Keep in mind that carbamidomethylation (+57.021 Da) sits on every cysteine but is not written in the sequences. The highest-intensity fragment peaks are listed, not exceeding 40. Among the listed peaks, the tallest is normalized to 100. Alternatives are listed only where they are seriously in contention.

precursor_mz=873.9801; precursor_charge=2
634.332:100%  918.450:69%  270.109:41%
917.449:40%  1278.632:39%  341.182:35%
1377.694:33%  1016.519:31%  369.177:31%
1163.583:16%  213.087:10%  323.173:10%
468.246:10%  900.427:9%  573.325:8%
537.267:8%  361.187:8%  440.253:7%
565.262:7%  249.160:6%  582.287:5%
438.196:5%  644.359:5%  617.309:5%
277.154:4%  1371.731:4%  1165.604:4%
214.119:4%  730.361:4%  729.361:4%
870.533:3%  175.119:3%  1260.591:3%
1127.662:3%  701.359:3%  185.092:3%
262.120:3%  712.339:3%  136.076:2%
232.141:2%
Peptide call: YLVDESGLLIAPDTLK (confidence 90%)
Modifications: none
Error: +0.3 ppm
Intensity explained: 6%
Backbone bonds with an ion: 6 of 15
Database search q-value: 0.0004
From protein: Ribonuclease 3 (LOC113495844, A0A7E5VQU6)
Taxon: Trichoplusia ni
Annotated peaks:
136.076: imm Y
249.160: a2
277.154: b2
573.325: y5
644.359: y6
870.533: y8
1127.662: y11
1371.731: y13

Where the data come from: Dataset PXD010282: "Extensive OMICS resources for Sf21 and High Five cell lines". Species in the dataset: Spodoptera frugiperda and Trichoplusia ni. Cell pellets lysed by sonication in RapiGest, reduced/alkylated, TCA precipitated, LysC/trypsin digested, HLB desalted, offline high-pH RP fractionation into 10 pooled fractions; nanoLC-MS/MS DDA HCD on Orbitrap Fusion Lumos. Experimental condition: strain: High Five; material: cells; extract: tryptic peptides, high pH reversed-phase prefractionated; method: MaxQuant Andromeda peak list, HCD FTMS. The proteins had been digested by trypsin. These are deconvoluted peaks, so an ion of higher charge, the precursor included, can appear at its 1+ m/z.